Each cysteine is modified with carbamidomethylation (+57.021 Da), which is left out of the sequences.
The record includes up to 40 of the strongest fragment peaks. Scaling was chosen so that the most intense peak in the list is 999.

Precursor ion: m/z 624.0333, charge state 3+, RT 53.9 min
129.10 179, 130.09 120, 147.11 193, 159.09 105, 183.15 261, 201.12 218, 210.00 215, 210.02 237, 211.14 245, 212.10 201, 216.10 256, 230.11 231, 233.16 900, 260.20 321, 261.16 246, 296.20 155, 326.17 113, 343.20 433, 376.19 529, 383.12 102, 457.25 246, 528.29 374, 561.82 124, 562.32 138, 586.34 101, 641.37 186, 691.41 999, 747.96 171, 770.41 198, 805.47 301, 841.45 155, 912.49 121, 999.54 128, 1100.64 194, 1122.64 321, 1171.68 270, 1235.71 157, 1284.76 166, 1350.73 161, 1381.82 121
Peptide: FLDLPLATMRPLLELK
Conf.: 99%
Modified residues: none
Elemental formula: C88H148N20O22S
Calculated monoisotopic mass: 1869.0798 Da
Backbone bonds with an ion: 8 of 15
Measured neutral mass: 1869.078 Da
Order not fixed by the main ion series: F1-L2, T8-E14
Peak labels:
- y1-H2O, 129.10
- y1-NH3, 130.09
- y1, 147.11
- LP-CO internal, 183.15
- LP internal, 211.14
- a2, 233.16
- y2, 260.20
- b2, 261.16
- DLP internal, 326.17
- b3, 376.19
- y10++, 586.34
- y12++, 691.41
- y13++, 747.96
- y14++, 805.47
- y9, 1100.64
- y10, 1171.68
- y11, 1284.76
- y12, 1381.82
Probably co-isolated: SGALPLFWSAAELAANPR (3+, m/z 624.33): b3 216.10, y4 457.25, y5 528.29, y6 641.37, y7 770.41, y8 841.45

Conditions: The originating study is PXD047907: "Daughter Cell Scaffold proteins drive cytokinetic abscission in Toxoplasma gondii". Origin (species): Toxoplasma gondii GT1. Conditions of this sample: material: tachyzoites. The peptides result from digestion with trypsin. The spectra were recorded on Q Exactive.